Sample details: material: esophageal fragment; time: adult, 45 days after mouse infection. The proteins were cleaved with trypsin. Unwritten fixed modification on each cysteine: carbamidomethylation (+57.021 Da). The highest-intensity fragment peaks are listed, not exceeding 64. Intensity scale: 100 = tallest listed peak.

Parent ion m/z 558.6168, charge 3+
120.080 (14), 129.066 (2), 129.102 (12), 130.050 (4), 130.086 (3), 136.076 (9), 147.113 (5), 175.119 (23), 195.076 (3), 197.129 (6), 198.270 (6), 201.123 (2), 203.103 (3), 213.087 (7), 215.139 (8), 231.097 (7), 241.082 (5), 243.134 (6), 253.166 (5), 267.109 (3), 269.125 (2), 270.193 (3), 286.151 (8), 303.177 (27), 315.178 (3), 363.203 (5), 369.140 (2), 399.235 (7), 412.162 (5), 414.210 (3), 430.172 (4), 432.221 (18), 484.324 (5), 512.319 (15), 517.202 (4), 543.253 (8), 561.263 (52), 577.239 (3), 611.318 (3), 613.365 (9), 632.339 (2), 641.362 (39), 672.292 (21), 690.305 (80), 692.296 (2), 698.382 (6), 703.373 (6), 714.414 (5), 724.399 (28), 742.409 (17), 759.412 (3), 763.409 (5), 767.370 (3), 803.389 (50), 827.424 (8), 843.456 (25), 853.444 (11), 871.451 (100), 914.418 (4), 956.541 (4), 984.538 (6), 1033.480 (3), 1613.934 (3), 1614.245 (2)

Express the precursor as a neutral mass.
Applying (m/z − 1.00728) × 3 yields 1672.829 Da.

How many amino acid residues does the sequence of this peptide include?
A total of 13 residues.

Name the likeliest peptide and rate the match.
IRELETELEEEQR
Posterior probability: 99%
Not ruled out: none

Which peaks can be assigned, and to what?
y1 (175.12) | y2 (303.18) | y3 (432.22) | y4 (561.26) | y5 (690.31) | y6 (803.39) | y8 (1033.48) | b2 (270.19) | b3 (399.24) | b4 (512.32) | b5 (641.36) | b6 (742.41) | b7 (871.45) | b8 (984.54) | y2-17 (286.15) | y3-18 (414.21) | y4-18 (543.25) | y5-18 (672.29) | y7-18 (914.42) | b2-17 (253.17) | b6-18 (724.40) | b7-18 (853.44) | a4 (484.32) | a5 (613.37) | a6 (714.41) | a7 (843.46) | a8 (956.54) | int. ET-28 (203.10) | int. ET-18 (213.09) | int. EL-28 (215.14) | int. ET (231.10) | int. EL (243.13)

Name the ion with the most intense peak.
You are looking at b7 at m/z 871.451, which corresponds to the first 7 residues (IRELETE), charge 1+.

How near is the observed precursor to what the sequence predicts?
Referenced to the computed m/z of 558.6162, the error is +1.1 ppm.

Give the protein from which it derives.
Paramyosin (A0A3Q0KFC9), residues 1603 to 1615 (not unique: other genes encoding it, 1).

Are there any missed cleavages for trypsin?
1 missed: after R2.